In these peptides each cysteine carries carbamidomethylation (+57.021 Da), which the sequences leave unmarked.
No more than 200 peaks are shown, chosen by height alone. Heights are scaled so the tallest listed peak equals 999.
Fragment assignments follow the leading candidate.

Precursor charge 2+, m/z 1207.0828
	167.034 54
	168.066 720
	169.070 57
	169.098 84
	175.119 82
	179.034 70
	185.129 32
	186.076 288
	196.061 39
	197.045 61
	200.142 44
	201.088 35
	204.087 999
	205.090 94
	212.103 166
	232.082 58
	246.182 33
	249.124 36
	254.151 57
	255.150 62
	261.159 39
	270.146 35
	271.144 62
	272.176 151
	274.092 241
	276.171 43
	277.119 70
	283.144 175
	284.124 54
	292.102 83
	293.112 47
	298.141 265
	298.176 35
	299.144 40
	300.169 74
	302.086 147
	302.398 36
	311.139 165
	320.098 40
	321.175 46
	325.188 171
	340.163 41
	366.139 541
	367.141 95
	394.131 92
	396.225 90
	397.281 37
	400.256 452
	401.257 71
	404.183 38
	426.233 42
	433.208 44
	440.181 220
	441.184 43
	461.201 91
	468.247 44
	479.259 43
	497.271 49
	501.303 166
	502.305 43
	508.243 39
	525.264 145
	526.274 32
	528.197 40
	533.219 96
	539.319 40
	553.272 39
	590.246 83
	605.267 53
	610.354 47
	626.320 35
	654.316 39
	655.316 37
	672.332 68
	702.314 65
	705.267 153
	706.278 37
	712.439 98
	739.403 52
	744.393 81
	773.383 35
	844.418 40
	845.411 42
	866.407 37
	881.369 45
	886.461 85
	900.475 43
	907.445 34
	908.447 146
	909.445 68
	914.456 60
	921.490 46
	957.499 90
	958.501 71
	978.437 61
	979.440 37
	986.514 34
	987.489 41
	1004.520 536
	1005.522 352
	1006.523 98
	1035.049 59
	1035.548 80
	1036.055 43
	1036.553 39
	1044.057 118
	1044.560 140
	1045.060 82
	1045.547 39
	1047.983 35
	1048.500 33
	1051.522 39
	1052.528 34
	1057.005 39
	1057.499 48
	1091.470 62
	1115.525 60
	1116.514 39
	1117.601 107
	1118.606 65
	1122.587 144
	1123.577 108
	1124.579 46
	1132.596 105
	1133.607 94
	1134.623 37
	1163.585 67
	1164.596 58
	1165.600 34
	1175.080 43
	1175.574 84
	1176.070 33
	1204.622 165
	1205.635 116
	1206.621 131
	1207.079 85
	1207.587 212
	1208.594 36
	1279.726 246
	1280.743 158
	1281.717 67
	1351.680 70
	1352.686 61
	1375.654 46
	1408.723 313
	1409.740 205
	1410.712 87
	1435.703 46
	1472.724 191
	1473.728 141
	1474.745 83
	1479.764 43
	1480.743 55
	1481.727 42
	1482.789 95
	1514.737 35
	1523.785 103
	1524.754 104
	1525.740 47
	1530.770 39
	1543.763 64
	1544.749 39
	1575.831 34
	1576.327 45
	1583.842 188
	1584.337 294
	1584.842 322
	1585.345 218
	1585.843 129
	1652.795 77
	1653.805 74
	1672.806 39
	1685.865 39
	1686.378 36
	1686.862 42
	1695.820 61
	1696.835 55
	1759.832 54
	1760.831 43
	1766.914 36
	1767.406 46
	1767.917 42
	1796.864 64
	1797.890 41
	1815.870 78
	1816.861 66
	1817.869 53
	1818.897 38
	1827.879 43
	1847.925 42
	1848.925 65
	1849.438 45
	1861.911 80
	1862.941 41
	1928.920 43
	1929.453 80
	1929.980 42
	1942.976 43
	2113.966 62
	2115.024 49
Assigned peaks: 321.175 (y3 +SSK); 468.247 (y4 +F); 702.314 (y6 +SM(ox)); 1115.525 (y9 +HYL); 1375.654 (y11 +FL); 1472.724 (y12 +P); 1543.763 (y13 +A); 1672.806 (y14 +E); 1759.832 (y15 +S); 987.489 (y17^2 +IT); 311.139 (b2 +YF); 440.181 (b3 +E); 553.272 (b4 +I); 654.316 (b5 +T); 1435.703 (b12); 914.456 (y8-CH4SO); 1051.522 (y9-CH4SO); 1479.764 (y13-CH4SO); 283.144 (a2); 626.320 (a5); 1175.080 (p-CH4SO^2); 1207.079 (p^2); 441.184 (b3 13C); 1052.528 (y9-CH4SO 13C); 1175.574 (p-CH4SO^2 13C); 1176.070 (p-CH4SO^2 13C2); 1207.587 (p^2 13C); 1473.728 (y12 13C); 1760.831 (y15 13C)
Proposed peptide: YFEITSEAPFLHYLSM(ox)FSSK
Match confidence: high, 90%
Modified residues: oxidation on M16; Monoisotopic mass: 2412.1348 Da; Precursor error: +6.7 ppm; Share of listed intensity explained: 12%; Bond coverage: 13 of 19; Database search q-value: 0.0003; Protein match: Coronin-1A (CORO1A, P31146); Taxon: Homo sapiens; Observed mass: 2412.151 Da
Probably mixed in: WLPAEYEDGFSLPYGWTPGVK/2 at m/z 1206.58, with 246.182 (y2); 300.169 (b2); 400.256 (y4); 501.303 (y5); 1004.520 (y9); 1117.601 (y10); 1408.723 (y13); 1652.795 (y15); 1815.870 (y16)

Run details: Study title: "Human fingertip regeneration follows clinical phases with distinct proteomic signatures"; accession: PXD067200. Organism of origin: Homo sapiens. The proteins were cleaved with trypsin. Mass spectrometer: Q Exactive HF.